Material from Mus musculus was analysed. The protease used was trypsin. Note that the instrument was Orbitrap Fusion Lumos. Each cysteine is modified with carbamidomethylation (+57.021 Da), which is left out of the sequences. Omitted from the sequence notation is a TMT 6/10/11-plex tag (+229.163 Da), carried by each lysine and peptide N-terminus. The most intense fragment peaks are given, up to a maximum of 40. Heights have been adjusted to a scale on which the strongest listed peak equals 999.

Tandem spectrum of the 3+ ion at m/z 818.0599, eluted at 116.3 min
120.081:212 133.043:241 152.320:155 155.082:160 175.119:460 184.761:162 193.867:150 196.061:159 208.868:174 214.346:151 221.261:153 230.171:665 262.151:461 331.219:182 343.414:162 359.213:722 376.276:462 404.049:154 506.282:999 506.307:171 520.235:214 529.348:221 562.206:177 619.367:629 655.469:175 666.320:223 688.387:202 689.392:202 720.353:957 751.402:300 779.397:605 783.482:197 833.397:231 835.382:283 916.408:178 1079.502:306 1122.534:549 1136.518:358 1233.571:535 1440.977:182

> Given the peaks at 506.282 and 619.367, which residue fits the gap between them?
The gap equals 113.085 and corresponds to leucine or isoleucine (L/I), which has a residue mass of 113.084.

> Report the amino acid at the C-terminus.
Arginine, written R.

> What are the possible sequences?
EFLCLDDPPGPFDSLEESR
Conf.: almost certain

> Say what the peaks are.
175.119,y1+
262.151,y2+
520.235,y4+
720.353,y6+
835.382,y7+
1079.502,y9+
1136.518,y10+
1233.571,y11+
359.213,b1+
506.282,b2+
619.367,b3+
779.397,b4+
1122.534,b7+
331.219,a1+
751.402,a4+
155.082,internal-PG
120.081,immonium F
133.043,immonium C(cam)
230.171,whole tag